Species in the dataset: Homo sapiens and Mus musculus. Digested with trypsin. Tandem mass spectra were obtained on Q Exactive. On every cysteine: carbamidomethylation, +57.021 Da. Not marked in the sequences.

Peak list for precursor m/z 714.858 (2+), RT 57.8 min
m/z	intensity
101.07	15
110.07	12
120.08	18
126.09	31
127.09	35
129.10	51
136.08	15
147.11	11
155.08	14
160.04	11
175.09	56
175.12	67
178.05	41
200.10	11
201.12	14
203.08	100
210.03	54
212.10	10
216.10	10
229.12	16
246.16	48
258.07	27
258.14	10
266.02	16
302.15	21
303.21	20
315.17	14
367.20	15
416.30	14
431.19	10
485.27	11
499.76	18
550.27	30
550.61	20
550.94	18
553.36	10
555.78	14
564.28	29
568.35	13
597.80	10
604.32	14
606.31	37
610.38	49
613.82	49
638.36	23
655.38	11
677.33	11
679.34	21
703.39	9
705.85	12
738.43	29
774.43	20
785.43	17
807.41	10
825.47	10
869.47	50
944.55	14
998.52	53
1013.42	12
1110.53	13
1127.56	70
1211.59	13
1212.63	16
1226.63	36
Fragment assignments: y_1 +R (175.12), y_2 +K (303.21), y_3 +L (416.30), y_4 +H (553.36), y_5 +G (610.38), y_6 +Q (738.43), y_7 +M (869.47), y_8 +E (998.52), y_8++ (499.76), y_9 +E (1127.56), y_9++ (564.28), y_10 +V (1226.63), y_10++ (613.82), y_11++ +M (679.34), b_2 +AM (203.08), b_3 +V (302.15), b_4 +E (431.19), b_9 (1013.42), y_9-NH3 (1110.53), y_9-NH3++ (555.78), a_2 (175.09), precursor-H2O++ (705.85), internal VE-CO (201.12), internal VE (229.12), immonium Q (101.07), immonium H (110.07)
Possible sequences:
1. AMVEEMQGHLKR - secure
PTMs: none | Monoisotopic mass: 1427.7013 Da | Cleavages seen: 11 of 11 | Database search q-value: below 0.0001 | Organism: Homo sapiens | Order not shown by the fragments: none